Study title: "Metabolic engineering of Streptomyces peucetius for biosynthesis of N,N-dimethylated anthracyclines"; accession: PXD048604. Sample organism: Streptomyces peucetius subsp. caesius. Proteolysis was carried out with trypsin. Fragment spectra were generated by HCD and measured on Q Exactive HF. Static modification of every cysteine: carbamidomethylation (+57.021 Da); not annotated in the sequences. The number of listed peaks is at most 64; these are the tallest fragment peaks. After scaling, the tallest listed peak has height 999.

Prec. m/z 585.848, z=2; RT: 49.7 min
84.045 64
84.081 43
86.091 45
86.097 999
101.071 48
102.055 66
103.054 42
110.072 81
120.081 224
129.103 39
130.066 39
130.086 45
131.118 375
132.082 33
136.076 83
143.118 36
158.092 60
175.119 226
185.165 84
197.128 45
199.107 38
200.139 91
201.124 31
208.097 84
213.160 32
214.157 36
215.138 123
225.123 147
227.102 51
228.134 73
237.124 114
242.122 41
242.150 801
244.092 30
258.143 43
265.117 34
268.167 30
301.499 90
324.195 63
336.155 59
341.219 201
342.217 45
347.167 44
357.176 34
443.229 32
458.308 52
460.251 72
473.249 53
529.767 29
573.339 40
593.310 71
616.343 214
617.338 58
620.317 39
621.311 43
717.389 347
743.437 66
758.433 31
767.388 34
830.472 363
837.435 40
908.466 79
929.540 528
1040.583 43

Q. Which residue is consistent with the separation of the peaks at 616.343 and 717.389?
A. A gap of 101.046 fits threonine (T), residue mass 101.048.

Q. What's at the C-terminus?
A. R, that is, arginine.

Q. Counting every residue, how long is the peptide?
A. 11 amino acid residues.

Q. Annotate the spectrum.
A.
y1 +R	175.119
y3 +GD	347.167
y4 +L	460.251
y6 +GV	616.343
y7 +T	717.389
y8 +L	830.472
y9 +V	929.540
b2 +LQ	242.150
b3 +V	341.219
y1-NH3	158.092
y4-NH3	443.229
y10-NH3	1040.583
b2-NH3	225.123
b3-NH3	324.195
a2	214.157
internal VL-CO	185.165
internal LT-H2O	197.128
internal QV-CO	200.139
internal VL	213.160
internal LT	215.138
internal QV	228.134
internal TGV	258.143
immonium Q-NH3	84.045
immonium L/I	86.097
immonium Q	101.071

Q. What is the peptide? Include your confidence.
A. {"LQVLTGVLGDR": 0.99}

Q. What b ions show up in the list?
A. b2 and b3.

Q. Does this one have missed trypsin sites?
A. None present.